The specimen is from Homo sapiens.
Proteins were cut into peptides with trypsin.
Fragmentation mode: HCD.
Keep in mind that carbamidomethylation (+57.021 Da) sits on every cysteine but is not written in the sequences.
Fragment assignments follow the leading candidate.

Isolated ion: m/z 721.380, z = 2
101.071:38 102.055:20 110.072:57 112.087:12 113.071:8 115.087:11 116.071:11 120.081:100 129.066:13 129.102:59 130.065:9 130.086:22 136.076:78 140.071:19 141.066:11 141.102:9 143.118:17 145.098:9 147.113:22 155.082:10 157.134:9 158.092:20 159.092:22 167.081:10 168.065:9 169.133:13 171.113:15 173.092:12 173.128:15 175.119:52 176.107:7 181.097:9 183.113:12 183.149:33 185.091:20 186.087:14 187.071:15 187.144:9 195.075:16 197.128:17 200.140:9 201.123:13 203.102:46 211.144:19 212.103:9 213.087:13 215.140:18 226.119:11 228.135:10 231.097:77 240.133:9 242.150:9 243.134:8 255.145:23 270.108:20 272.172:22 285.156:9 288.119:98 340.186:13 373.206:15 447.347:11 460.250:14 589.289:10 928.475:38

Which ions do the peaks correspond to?
288.119 = b3, 231.097 = b2, 175.119 = y1, 203.102 = a2, 928.475 = y8, 255.145 = y2-17, 272.172 = y2, 102.055 = imm(E), 270.108 = b3-18, 158.092 = y1-17, 460.250 = y4, 340.186 = int. PLE, 213.087 = b2-18, 112.087 = imm(R-17), 589.289 = y5

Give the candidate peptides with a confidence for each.
TEGLLPLEETSPR
Match probability: 99%
Close rivals: none found

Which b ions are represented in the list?
b2 and b3.

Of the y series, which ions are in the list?
y1, y2, y4, y5 and y8.

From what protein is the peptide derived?
Polycystin-1 (PKD1, P98161), residues 3027 to 3039.

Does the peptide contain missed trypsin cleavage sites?
Zero.